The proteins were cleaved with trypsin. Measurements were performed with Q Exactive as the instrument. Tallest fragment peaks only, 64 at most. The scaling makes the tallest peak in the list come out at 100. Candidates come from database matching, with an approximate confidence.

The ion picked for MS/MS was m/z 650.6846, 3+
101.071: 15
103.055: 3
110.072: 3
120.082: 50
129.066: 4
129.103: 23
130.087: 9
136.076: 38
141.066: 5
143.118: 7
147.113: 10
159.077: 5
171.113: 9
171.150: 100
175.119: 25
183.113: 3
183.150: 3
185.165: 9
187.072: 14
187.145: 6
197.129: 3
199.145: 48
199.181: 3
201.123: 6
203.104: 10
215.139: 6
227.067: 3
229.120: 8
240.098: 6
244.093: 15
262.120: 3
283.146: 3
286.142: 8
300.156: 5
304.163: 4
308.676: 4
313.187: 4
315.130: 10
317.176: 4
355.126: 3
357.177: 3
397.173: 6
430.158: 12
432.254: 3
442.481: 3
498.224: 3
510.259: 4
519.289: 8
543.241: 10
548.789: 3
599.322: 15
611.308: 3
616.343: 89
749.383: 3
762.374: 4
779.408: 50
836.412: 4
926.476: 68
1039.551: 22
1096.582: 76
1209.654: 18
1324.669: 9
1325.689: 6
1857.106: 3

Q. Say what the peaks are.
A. y(1) +R = 175.119; y(2) +E = 304.163; y(3) +K = 432.254; y(4) +S = 519.289; y(5) +P = 616.343; y(5)^2 = 308.676; y(6) +Y = 779.408; y(7) +F = 926.476; y(8) +L = 1039.551; y(9) +G = 1096.582; y(9)^2 = 548.789; y(10) +L = 1209.654; b(2) +VV = 199.145; y(5)-17 = 599.322; y(6)-17 = 762.374; a(2) = 171.150; internal-IG-28 = 143.118; internal-GE-28 = 159.077; internal-IG = 171.113; internal-GE = 187.072; internal-DL-28 = 201.123; internal-DL = 229.120; internal-QD = 244.093; internal-DLG = 286.142; internal-IGE = 300.156; internal-PSK = 313.187; internal-GEQ = 315.130; internal-QDL = 357.177; internal-GEQD = 430.158; imm. Q = 101.071; imm. F = 120.082; imm. Y = 136.076

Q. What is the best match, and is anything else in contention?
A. VVIGEQDLGLFYPSKER
Posterior probability: 0.99

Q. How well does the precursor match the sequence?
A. Using the theoretical m/z of 650.6826, one obtains an error of +3.1 ppm.